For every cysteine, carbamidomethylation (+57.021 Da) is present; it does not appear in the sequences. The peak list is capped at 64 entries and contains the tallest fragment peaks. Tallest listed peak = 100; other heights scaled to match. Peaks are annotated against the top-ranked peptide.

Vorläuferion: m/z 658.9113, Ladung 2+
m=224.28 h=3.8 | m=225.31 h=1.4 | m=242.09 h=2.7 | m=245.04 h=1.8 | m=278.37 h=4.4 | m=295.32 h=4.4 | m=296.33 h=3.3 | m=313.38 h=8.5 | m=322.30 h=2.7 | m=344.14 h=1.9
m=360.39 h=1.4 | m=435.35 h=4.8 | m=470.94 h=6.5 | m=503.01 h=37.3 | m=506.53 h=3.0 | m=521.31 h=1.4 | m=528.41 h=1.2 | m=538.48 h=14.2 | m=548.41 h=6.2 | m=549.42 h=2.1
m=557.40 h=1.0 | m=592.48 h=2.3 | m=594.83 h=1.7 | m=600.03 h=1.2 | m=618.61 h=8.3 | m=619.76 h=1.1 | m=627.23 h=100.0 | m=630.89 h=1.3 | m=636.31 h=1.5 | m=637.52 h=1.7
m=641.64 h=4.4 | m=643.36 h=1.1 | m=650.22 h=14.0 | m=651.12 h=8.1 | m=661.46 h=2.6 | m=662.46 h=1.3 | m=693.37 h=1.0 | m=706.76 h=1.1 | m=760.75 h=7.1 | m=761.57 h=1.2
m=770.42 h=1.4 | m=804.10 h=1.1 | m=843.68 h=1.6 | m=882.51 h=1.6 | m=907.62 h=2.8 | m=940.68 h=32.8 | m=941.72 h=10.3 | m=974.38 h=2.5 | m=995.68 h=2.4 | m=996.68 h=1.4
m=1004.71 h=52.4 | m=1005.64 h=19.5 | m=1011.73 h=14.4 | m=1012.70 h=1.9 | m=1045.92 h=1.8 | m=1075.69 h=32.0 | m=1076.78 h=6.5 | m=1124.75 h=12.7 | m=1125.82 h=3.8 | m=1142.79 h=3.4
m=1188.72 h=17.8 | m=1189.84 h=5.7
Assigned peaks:
322.30  y2
435.35  y3
548.41  y4
661.46  y5
907.62  y7
1004.71  y8
503.01  y8^2
1075.69  y9
538.48  y9^2
1188.72  y10
313.38  b3
557.40  b5
995.68  b9
1142.79  b10
224.28  b2-H2O
295.32  b3-H2O
1124.75  b10-H2O
650.22  parent-H2O^2
549.42  y4 M+1
662.46  y5 M+1
996.68  b9 M+1
1005.64  y8 M+1
1076.78  y9 M+1
1189.84  y10 M+1
Peptide matches:
- KLAPM(ox)VIILFR (secure, 99%)
Elemental formula: C63H109N15O13S; Calculated mass: 1315.8050 Da; Error: +2.3 ppm; Explained intensity: 51%; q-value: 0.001; Precursor neutral mass: 1315.808 Da; Termini: one end was not made by the enzyme; Order not fixed by the main ion series: none

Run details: The biological material was derived from Oncorhynchus mykiss. Experimental condition: material: egg; extract: 1% SDS lysate, in-gel trypsin digest. Enzyme used for proteolysis: trypsin. Tandem mass spectra were obtained on LTQ Orbitrap Elite by means of CID fragmentation. MS2 resolution: low (0.5 m/z tolerance).